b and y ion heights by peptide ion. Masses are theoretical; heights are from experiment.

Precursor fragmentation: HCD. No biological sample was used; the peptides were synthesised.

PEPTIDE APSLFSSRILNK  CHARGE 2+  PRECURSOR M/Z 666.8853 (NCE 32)
> 147.113/18 [y1]
> 169.097/25 [b2]
> 256.129/40 [b3]
> 261.156/27 [y2]
> 369.213/17 [b4]
> 374.240/9 [y3]
> 423.727/5 [b8 2+]
> 480.269/2 [b9 2+]
> 482.782/5 [y8 2+]
> 487.324/1 [y4]
> 516.282/5 [b5]
> 536.811/2 [b10 2+]
> 539.324/13 [y9 2+]
> 582.840/13 [y10 2+]
> 593.833/5 [b11 2+]
> 631.367/68 [y11 2+]
> 643.425/2 [y5]
> 730.457/17 [y6]
> 817.489/67 [y7]
> 846.447/10 [b8]
> 959.531/9 [b9]
> 964.557/100 [y8]
> 1072.615/21 [b10]
> 1077.641/28 [y9]
> 1164.674/65 [y10]
> 1186.658/12 [b11]
> 1261.726/2 [y11]

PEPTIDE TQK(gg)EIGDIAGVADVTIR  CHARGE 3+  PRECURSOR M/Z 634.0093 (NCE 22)
> 175.119/4 [y1]
> 230.114/8 [b2]
> 288.203/3 [y2]
> 337.695/2 [y6 2+]
> 387.229/6 [y7 2+]
> 389.251/9 [y3]
> 415.740/5 [y8 2+]
> 443.717/9 [b7 2+]
> 451.259/12 [y9 2+]
> 472.251/4 [b3]
> 488.319/11 [y4]
> 500.259/24 [b8 2+]
> 535.777/29 [b9 2+]
> 564.288/27 [b10 2+]
> 601.294/5 [b4]
> 603.346/41 [y5]
> 613.822/27 [b11 2+]
> 649.341/8 [b12 2+]
> 674.383/94 [y6]
> 706.854/6 [b13 2+]
> 714.378/8 [b5]
> 756.389/3 [b14 2+]
> 771.400/4 [b6]
> 773.452/16 [y7]
> 830.473/100 [y8]
> 835.957/10 [y15 2+]
> 886.427/26 [b7]
> 901.510/38 [y9]
> 999.511/15 [b8]
> 1070.548/9 [b9]
> 1127.569/16 [b10]

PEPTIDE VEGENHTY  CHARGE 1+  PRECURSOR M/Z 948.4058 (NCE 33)
> 229.118/15 [b2]
> 283.129/14 [y2]
> 286.140/13 [b3]
> 415.182/13 [b4]
> 420.188/59 [y3]
> 529.225/13 [b5]
> 534.231/15 [y4]
> 666.284/100 [b6]
> 720.295/32 [y6]
> 767.332/71 [b7]

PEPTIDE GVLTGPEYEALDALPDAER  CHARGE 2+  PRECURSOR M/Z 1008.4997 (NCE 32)
> 157.097/10 [b2]
> 175.119/16 [y1]
> 270.181/16 [b3]
> 304.162/4 [y2]
> 371.229/11 [b4]
> 375.199/39 [y3]
> 428.250/4 [b5]
> 490.226/6 [y4]
> 587.278/100 [y5]
> 654.346/1 [b7]
> 700.362/24 [y6]
> 771.400/53 [y7]
> 794.878/5 [y14 2+]
> 817.409/3 [b8]
> 886.427/47 [y8]
> 946.452/4 [b9]
> 999.511/33 [y9]
> 1017.489/2 [b10]
> 1070.548/48 [y10]
> 1199.590/35 [y11]
> 1362.654/22 [y12]
> 1491.696/6 [y13]
> 1588.749/28 [y14]
> 1645.770/25 [y15]
> 1746.818/10 [y16]

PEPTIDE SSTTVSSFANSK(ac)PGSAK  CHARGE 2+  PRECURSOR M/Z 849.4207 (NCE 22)
> 147.113/4 [y1]
> 218.150/7 [y2]
> 305.182/2 [y3]
> 362.203/3 [y4]
> 377.167/5 [b4]
> 459.256/100 [y5]
> 476.235/13 [b5]
> 563.267/4 [b6]
> 629.362/11 [y6]
> 650.299/2 [b7]
> 661.341/1 [y13 2+]
> 711.865/3 [y14 2+]
> 716.394/9 [y7]
> 762.389/3 [y15 2+]
> 797.368/4 [b8]
> 830.437/22 [y8]
> 868.405/5 [b9]
> 901.474/30 [y9]
> 982.448/4 [b10]
> 1048.542/18 [y10]
> 1069.480/5 [b11]
> 1135.574/23 [y11]
> 1222.606/75 [y12]
> 1239.585/22 [b12]
> 1321.675/8 [y13]
> 1422.722/1 [y14]
> 1480.691/1 [b15]